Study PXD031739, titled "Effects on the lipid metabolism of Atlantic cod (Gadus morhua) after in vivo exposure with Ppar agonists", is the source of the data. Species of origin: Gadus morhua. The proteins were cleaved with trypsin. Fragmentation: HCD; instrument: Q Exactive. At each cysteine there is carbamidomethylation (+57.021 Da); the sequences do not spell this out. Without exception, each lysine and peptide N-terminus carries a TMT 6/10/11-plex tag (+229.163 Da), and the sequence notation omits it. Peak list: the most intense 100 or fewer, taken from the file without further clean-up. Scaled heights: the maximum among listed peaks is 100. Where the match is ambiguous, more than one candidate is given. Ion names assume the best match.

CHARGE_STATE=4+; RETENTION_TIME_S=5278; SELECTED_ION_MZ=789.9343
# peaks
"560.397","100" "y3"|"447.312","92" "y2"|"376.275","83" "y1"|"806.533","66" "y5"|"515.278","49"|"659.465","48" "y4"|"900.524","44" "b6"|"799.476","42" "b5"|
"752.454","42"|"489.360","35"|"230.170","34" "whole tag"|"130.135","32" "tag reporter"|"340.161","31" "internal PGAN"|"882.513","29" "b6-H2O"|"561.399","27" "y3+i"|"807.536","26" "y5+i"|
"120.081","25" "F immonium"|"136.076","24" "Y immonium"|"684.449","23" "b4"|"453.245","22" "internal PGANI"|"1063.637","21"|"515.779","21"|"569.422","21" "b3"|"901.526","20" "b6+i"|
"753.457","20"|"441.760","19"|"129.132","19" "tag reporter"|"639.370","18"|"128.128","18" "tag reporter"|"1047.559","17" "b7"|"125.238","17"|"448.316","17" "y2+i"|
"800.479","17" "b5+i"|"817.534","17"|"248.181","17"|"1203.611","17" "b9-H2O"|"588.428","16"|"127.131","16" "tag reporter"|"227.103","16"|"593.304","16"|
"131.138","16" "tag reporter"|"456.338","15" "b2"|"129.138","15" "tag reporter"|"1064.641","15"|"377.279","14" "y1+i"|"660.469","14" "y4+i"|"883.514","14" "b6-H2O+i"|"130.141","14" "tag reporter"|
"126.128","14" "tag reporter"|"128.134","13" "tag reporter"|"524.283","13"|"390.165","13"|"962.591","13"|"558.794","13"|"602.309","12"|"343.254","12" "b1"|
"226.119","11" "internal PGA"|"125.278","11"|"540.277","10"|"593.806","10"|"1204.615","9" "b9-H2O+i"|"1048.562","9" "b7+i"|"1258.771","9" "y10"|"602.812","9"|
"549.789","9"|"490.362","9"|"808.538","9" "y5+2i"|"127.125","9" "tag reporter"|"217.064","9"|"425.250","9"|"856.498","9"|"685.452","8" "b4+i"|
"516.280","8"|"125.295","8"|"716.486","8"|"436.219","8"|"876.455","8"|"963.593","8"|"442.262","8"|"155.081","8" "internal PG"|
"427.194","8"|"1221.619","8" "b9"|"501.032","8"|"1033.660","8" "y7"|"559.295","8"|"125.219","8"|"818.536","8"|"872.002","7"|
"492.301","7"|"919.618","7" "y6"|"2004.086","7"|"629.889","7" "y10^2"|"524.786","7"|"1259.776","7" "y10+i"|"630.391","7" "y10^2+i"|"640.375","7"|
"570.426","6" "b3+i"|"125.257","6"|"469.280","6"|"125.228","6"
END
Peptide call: IILDDTM(+15.99)SSLSAYGVSPGANIFVLAK
Confidence: high
Monoisotopic mass: 3155.7194 Da | Share of listed intensity explained: 65% | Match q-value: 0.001 | Species: Gadus morhua | Precursor neutral mass: 3155.708 Da | Order not shown by the fragments: L10-S16, P17-A19